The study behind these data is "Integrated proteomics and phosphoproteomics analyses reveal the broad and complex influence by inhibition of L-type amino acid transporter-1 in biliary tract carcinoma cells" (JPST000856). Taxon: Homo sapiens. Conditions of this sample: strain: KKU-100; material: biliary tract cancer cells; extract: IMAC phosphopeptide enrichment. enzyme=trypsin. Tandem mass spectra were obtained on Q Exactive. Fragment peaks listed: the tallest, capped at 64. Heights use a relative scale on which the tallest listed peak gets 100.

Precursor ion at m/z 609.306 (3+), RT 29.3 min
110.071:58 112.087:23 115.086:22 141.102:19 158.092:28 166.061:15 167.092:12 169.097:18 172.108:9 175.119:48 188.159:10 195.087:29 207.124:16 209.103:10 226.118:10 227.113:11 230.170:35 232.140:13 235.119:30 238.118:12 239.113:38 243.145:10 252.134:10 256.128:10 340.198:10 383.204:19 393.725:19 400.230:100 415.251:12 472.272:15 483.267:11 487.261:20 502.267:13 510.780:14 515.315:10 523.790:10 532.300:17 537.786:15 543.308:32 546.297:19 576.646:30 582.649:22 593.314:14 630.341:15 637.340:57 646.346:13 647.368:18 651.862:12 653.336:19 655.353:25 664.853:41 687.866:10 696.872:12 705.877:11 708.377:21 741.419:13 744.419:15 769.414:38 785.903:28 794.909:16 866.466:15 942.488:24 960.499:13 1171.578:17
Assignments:
mz,ion
175.119,y1 +R
232.140,y2 +G
400.230,y4 +PA
415.251,b2 +(tmt)-GQ
472.272,b3 +G
543.308,b4 +A
630.341,b5 +S
393.725,b6++ +R
510.780,b8++ +PH
546.297,b9++ +A
158.092,y1-NH3
383.204,y4-NH3
483.267,y5-H3PO4
637.340,y7-H3PO4
708.377,y8-H3PO4
942.488,y10-H3PO4
593.314,y12-H3PO4++
769.414,b6-NH3
866.466,b7-NH3
502.267,b8-NH3++
537.786,b9-NH3++
664.853,b12-H3PO4++
515.315,a4
576.646,prec-H3PO4+++
141.102,internal-AP-CO
169.097,internal-AP
207.124,internal-PH-CO
209.103,internal-HA
226.118,internal-APG
235.119,internal-PH
110.071,immonium H
112.087,immonium R-NH3
230.170,intact tag
Shortlist:
1. (tmt)-GQGASRPHAPGT(ph)PAGR (prob. 99%)
Modified residues: a TMT 6/10/11-plex tag on the N-terminus and phosphorylation on T12; Theoretical neutral mass: 1824.8947 Da; Share of listed intensity explained: 63%; Cleavages seen: 10 of 15; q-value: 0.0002; Source protein: ATP-dependent RNA helicase DDX54 (DDX54, Q8TDD1); Position in protein: 803-818; Species: Homo sapiens; Precursor neutral mass: 1824.896 Da